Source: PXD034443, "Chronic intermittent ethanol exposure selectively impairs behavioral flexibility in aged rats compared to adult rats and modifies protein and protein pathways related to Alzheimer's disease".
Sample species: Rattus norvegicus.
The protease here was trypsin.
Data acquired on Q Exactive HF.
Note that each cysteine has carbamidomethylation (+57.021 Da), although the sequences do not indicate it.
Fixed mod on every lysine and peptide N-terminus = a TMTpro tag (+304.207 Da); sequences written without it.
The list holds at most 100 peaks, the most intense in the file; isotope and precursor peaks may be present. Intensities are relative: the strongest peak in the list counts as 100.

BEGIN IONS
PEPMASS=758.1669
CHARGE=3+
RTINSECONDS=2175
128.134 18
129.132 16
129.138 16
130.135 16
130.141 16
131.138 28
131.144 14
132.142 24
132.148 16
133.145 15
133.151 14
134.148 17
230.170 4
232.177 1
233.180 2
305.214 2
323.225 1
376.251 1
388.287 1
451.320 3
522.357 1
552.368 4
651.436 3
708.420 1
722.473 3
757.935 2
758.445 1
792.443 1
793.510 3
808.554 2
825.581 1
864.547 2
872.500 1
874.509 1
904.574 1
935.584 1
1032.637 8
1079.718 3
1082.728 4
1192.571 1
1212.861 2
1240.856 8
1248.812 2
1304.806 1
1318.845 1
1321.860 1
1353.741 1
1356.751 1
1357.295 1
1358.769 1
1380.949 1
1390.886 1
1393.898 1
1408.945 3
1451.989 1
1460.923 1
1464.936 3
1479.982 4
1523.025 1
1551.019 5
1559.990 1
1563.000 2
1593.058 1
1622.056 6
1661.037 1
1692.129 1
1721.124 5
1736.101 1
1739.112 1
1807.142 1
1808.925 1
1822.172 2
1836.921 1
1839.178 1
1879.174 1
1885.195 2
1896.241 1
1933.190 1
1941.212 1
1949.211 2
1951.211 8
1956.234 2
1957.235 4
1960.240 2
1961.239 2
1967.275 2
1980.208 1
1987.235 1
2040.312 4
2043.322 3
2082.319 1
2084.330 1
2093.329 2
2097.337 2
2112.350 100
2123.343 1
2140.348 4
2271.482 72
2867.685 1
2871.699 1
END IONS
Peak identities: 451.320 -> y1; 552.368 -> y2; 651.436 -> y3; 722.473 -> y4; 793.510 -> y5; 864.547 -> y6; 935.584 -> y7; 1032.637 -> y8; 1464.936 -> y9; 376.251 -> b1; 808.554 -> b2; 1240.856 -> b3; 1408.945 -> b5; 1479.982 -> b6; 1551.019 -> b7; 1622.056 -> b8; 1721.124 -> b9; 1822.172 -> b10; 1212.861 -> a3; 1380.949 -> a5; 1451.989 -> a6; 1523.025 -> a7; 305.214 -> whole tag; 128.134 -> reporter ion; 129.132 -> reporter ion; 129.138 -> reporter ion; 130.135 -> reporter ion; 130.141 -> reporter ion; 131.138 -> reporter ion; 131.144 -> reporter ion; 132.142 -> reporter ion; 132.148 -> reporter ion; 133.145 -> reporter ion; 133.151 -> reporter ion; 134.148 -> reporter ion
Candidate sequences:
#1 AKKPAAAAVTK (high, 99%)
PTMs: only the fixed ones
Formula: C79[13C]28H186N18[15N]8O25
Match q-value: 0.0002
Protein match: H1.2 linker histone, cluster member (H1f2, A0A0G2K654)
Residues: 158-168
Taxon: Rattus norvegicus
Measured neutral mass: 2271.479 Da
Order taken from the database: none